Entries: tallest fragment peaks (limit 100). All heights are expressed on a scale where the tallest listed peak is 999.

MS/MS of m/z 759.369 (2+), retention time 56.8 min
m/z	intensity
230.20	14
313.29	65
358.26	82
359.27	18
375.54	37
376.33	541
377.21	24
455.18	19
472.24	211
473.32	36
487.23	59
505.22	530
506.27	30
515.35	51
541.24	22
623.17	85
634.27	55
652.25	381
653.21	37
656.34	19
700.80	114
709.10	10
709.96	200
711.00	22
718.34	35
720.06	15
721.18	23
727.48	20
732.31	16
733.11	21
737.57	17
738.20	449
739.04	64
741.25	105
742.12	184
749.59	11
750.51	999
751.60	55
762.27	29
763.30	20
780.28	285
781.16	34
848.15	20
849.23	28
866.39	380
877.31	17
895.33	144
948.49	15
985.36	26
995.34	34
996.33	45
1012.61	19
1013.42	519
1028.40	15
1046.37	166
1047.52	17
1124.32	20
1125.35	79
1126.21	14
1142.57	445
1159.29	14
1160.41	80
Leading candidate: (+229.16)-QNC(+47.98)DQFEK(+229.16) (confidence 90%)
Mods: a TMT 6/10/11-plex tag on the N-terminus, trioxidation on C3 and a TMT 6/10/11-plex tag on K8 | Theoretical neutral mass: 1516.7234 Da | Source protein: Albumin (ALB, P02769) | Measured neutral mass: 1516.723 Da
Annotation: b1 or y1-18 358.26, y1 376.33, y1 iso1 377.21, b2 472.24, b2 iso1 473.32, y2-18 487.23, y2 505.22, y2 iso1 506.27, b3 623.17, y3-18 634.27, y3 652.25, y3 iso1 653.21, b4-17 721.18, b4 738.20, b4 iso1 739.04, precursor-18^2 750.51, y4-18 762.27, y4 780.28, y4 iso1 781.16, b5-17 849.23, b5 866.39, y5 895.33, a6 985.36, b6-18 995.34, b6-17 996.33, b6 1013.42, y6 1046.37, y6 iso1 1047.52, b7-17 1125.35, b7-17 iso1 1126.21, b7 1142.57, y7 1160.41

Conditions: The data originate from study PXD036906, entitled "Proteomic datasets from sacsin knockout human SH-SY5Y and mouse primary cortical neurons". The sample was sourced from Mus musculus. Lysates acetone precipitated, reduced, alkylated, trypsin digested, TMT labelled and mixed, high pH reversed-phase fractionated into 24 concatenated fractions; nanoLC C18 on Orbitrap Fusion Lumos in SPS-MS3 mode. Digestion protease: trypsin. Fragmentation was carried out by CID. MS2 resolution: low (0.5 m/z tolerance).